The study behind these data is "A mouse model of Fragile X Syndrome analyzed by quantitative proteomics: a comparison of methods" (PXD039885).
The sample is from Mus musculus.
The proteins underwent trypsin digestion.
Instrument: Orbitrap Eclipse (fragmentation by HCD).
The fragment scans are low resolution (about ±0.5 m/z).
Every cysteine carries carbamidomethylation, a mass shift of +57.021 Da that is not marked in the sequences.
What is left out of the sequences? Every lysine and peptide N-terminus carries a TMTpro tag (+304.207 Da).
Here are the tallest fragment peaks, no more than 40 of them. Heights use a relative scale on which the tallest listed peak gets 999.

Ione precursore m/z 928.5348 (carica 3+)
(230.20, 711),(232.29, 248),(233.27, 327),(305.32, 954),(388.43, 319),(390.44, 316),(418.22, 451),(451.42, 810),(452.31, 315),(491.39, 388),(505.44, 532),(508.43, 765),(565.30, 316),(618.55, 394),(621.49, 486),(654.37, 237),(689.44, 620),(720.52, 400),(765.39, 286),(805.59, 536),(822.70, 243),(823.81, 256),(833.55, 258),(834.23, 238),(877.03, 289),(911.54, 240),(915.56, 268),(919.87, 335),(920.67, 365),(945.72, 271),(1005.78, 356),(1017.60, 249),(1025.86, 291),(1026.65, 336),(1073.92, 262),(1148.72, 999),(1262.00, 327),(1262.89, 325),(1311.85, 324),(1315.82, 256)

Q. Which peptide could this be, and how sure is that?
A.
#1 LSNTLSLDIHENHSLALLGK - near certain

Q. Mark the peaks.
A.
390.44 → a1
451.42 → y1
452.31 → y1 iso1
505.44 → b2
508.43 → y2
621.49 → y3
720.52 → b4
805.59 → y5
833.55 → b5
920.67 → b6
1005.78 → y7
1025.86 → b16^2+
1148.72 → b8